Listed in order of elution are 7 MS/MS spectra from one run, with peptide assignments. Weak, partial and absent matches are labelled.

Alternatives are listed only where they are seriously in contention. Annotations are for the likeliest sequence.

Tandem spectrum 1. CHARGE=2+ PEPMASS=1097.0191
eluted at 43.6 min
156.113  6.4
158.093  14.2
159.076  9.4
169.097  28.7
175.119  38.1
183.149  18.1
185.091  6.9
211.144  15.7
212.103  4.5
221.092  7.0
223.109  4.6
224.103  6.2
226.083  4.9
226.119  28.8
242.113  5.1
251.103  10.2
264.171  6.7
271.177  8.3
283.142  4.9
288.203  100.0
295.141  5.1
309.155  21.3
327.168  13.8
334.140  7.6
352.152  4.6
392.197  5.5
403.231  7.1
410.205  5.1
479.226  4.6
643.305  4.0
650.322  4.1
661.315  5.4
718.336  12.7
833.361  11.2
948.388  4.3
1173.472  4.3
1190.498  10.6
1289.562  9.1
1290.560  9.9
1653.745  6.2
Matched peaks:
m/z 175.119: y1 +R
m/z 288.203: y2 +L
m/z 403.231: y3 +D
m/z 661.315: y5 +EE
m/z 833.361: y6 +D(+57.02)
m/z 948.388: y7 +D
m/z 1190.498: y9 +NQ
m/z 1289.562: y10 +V
m/z 211.144: b2 +IP
m/z 158.093: y1-NH3
m/z 271.177: y2-NH3
m/z 643.305: y5-H2O
m/z 1173.472: y9-NH3
m/z 264.171: b3-H2O
m/z 183.149: a2
m/z 159.076: int. GT
m/z 169.097: int. PA
m/z 223.109: int. SY-CO
m/z 226.119: int. PAG
m/z 251.103: int. SY
m/z 327.168: int. PAGT
m/z 334.140: int. TSY-H2O
m/z 352.152: int. TSY
m/z 1290.560: y10 M+1
Proposed sequence: IPAGTTSYLVNQDD(+57.02)EEDLR (0.20); else IPAGTTSYLVNQDDEE(+57.02)DLR (0.15); else IPAGTTSYLVNQDDE(+57.02)EDLR (0.15); else LPAGTTSYLVNQDDE(+57.02)EDLR (0.15)
Measured neutral mass: 2192.024 Da

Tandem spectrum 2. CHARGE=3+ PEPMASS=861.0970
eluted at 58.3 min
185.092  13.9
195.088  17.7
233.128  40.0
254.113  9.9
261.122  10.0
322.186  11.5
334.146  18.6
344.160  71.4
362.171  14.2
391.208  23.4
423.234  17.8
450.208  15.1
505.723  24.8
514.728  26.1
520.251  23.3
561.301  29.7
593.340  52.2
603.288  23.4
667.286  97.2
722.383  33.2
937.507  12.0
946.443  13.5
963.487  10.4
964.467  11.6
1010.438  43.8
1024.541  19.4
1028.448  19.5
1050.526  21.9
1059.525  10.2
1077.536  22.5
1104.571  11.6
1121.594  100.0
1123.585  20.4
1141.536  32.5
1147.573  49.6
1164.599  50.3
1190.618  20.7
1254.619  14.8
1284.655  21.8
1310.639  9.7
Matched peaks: nothing assigned
Proposed sequence: no confident match
Measured neutral mass: 2580.269 Da

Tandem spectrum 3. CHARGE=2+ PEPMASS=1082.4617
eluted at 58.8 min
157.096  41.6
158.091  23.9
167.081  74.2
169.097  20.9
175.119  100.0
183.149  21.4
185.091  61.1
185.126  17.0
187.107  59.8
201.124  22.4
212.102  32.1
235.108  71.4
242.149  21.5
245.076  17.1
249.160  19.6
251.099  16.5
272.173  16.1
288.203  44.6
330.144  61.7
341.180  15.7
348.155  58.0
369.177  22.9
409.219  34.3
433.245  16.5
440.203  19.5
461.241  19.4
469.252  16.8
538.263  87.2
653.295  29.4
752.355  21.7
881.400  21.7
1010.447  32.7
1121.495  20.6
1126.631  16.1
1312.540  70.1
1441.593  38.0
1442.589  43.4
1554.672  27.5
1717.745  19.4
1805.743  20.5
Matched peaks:
m/z 175.119: y1 +R
m/z 409.219: y3 +AY
m/z 538.263: y4 +E
m/z 653.295: y5 +D
m/z 752.355: y6 +V
m/z 881.400: y7 +E
m/z 1010.447: y8 +E
m/z 1312.540: y10 +C(+71.04)Q
m/z 1441.593: y11 +E
m/z 1554.672: y12 +L
m/z 1717.745: y13 +Y
m/z 158.091: y1-NH3
m/z 235.108: a2
m/z 157.096: int. PS-CO
m/z 167.081: int. PS-H2O
m/z 185.091: int. PS
m/z 245.076: int. DE
m/z 330.144: int. PSY-H2O
m/z 348.155: int. PSY
m/z 461.241: int. PSYL
m/z 1442.589: y11 M+1
Proposed sequence: DFPSYLEC(+71.04)QEEVDEAYR (0.75)
Measured neutral mass: 2162.909 Da

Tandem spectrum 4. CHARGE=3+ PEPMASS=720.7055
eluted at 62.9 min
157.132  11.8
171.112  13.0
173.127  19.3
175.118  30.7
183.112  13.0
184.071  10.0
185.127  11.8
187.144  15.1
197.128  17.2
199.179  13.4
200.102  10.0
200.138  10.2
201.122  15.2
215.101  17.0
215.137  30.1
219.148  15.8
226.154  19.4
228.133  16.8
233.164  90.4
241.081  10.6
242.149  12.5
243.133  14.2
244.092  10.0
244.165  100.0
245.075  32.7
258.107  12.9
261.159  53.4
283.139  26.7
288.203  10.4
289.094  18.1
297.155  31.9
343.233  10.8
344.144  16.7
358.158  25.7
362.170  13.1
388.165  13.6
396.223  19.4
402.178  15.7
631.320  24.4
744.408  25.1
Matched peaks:
m/z 244.165: y2 +PK
m/z 343.233: y3 +V
m/z 631.320: y5 +NC(+71.04)
m/z 744.408: y6 +I
m/z 261.159: b2 +IF
m/z 226.154: y2-H2O
m/z 233.164: a2
m/z 242.149: int. LGA
m/z 344.144: int. VDE
m/z 358.158: int. DEL
m/z 362.170: int. FVD
m/z 388.165: int. NC(+71.04)V
m/z 402.178: int. INC(+71.04)
Proposed sequence: IFVDELGAQENSLINC(+71.04)VPK (0.40)
Measured neutral mass: 2159.095 Da

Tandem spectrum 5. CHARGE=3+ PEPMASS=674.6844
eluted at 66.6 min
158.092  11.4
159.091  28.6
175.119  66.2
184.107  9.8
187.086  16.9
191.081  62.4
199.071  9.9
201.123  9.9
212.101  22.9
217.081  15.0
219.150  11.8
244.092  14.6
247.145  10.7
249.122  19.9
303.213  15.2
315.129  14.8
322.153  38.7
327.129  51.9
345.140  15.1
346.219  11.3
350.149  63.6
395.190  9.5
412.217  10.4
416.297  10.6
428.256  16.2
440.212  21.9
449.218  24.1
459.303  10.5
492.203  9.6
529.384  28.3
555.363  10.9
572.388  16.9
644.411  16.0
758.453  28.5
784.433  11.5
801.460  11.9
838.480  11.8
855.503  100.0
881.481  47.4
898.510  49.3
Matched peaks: nothing assigned
Proposed sequence: none found
Measured neutral mass: 2021.031 Da

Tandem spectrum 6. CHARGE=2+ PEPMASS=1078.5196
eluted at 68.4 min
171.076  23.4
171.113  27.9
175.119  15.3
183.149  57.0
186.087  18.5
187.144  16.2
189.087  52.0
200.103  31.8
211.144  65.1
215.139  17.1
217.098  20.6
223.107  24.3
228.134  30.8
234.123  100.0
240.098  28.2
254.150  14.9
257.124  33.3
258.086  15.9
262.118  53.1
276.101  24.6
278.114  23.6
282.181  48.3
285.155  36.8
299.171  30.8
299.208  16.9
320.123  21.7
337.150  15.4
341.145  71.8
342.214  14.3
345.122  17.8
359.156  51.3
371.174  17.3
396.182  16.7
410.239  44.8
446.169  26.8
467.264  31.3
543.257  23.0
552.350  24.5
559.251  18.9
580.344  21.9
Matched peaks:
m/z 223.107: y2 +FG
m/z 337.150: y3 +N
m/z 189.087: b2 +ST
m/z 320.123: y3-NH3
m/z 171.076: b2-H2O
m/z 345.122: b3-H2O
m/z 446.169: b4-H2O
m/z 559.251: b5-H2O
Proposed sequence: STC(+71.04)TINYGSELPLAQGINFG (0.35)
Measured neutral mass: 2155.025 Da

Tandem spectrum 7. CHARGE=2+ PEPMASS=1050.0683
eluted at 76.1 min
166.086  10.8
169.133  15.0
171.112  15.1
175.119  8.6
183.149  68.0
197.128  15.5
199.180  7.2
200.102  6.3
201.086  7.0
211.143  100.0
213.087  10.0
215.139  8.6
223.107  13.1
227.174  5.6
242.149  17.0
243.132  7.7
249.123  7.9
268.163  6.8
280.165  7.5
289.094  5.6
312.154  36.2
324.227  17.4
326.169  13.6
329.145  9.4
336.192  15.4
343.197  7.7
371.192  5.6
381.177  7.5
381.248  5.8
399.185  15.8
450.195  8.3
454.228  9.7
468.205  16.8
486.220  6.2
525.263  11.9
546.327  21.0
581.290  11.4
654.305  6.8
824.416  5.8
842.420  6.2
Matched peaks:
m/z 166.086: y1 +F
m/z 223.107: y2 +G
m/z 336.192: y3 +I
m/z 546.327: y5 +PL
m/z 842.420: b8
m/z 213.087: b2-H2O
m/z 326.169: b3-H2O
m/z 454.228: b4-H2O
m/z 525.263: b5-H2O
m/z 654.305: b6-H2O
m/z 824.416: b8-H2O
m/z 268.163: int. GLP
m/z 312.154: int. PVD
m/z 324.227: int. IPL
m/z 329.145: int. QAE
m/z 343.197: int. TLQ
m/z 371.192: int. AEIG
m/z 381.248: int. IGLP
m/z 399.185: int. PVDS
m/z 486.220: int. PVDSS
Proposed sequence: ETLQAEIGLPVDSSIPLIGF (0.90)
PTMs: none
Measured neutral mass: 2098.122 Da
Specificity: one end was not made by the enzyme

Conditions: Digestion was done with trypsin. Which fragmentation method? HCD.